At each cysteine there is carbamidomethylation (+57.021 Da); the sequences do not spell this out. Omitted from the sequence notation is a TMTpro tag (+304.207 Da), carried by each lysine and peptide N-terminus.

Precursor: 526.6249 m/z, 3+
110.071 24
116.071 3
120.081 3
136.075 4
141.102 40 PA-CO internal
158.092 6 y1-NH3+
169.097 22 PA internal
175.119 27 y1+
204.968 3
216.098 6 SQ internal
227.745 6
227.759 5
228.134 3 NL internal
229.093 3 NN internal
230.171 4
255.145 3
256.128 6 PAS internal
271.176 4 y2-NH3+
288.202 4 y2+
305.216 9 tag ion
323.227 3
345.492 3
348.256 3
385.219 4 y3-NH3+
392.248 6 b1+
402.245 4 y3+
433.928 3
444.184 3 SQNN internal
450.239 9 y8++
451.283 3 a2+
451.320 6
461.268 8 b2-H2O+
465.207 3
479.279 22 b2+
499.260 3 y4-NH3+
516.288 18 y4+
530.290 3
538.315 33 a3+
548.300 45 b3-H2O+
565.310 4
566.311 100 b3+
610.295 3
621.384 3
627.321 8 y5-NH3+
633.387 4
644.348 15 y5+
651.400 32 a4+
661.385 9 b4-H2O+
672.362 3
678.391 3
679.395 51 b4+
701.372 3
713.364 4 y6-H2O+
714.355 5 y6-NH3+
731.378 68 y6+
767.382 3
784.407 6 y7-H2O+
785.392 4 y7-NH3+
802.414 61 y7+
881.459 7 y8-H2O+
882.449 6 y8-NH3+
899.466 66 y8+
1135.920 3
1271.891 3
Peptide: SSSLPASQNNLR
Est. probability: 0.99
Calculated mass: 1576.8494 Da; Intensity explained: 87%; Bonds covered: 11 of 11; From protein: ADP-ribosylation factor-like protein 2-binding protein (ARL2BP, Q9Y2Y0); Organism: Homo sapiens

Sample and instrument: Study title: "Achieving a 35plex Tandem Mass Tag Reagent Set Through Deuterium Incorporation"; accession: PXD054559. The sample was obtained from Homo sapiens. Conditions of this sample: material: cells. Peptides were produced with trypsin as the protease. The peptide ions were fragmented by HCD.